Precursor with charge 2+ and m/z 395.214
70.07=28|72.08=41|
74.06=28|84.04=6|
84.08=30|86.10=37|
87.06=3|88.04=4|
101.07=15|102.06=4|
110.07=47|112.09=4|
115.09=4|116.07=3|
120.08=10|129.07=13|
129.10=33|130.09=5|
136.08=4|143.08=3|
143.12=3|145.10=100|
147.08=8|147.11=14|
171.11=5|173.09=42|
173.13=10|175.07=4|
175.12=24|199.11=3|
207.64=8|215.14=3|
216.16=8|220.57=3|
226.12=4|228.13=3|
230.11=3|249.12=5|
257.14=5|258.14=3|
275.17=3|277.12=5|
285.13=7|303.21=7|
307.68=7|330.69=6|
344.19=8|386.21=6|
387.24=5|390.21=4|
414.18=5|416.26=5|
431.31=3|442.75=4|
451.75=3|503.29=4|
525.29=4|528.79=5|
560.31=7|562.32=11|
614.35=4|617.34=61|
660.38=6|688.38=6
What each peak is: y1 175.12 | y4 416.26 | y5 503.29 | y6 560.31 | y7 617.34 | y8 688.38 | b2 173.09 | b3 230.11 | a1 74.06 | a2 145.10 | prec-H2O++ 386.21 | int AG-CO 101.07 | int AG 129.07 | int GL-CO 143.12 | int GL 171.11 | int SGL 258.14 | imm(L/I) 86.10 | imm(R-NH3) 112.09
Ranking:
- TAGGSGLAR - 99%
PTMs: none | Calculated monoisotopic mass: 788.4141 Da | Protein: E3 ubiquitin-protein ligase TRIP12 (TRIP12, Q14669) | Position in protein: 1067-1075 | Stretches of unproven order: G6-A8

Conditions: The specimen is from Homo sapiens. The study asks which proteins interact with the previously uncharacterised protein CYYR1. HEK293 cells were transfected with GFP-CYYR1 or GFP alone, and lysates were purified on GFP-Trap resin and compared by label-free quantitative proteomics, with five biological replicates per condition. Conditions of this sample: strain: HEK293; material: cell lysate; extract: GFP-Trap affinity pull-down. Protease used: trypsin. Run on Q Exactive HF-X, fragmented with HCD.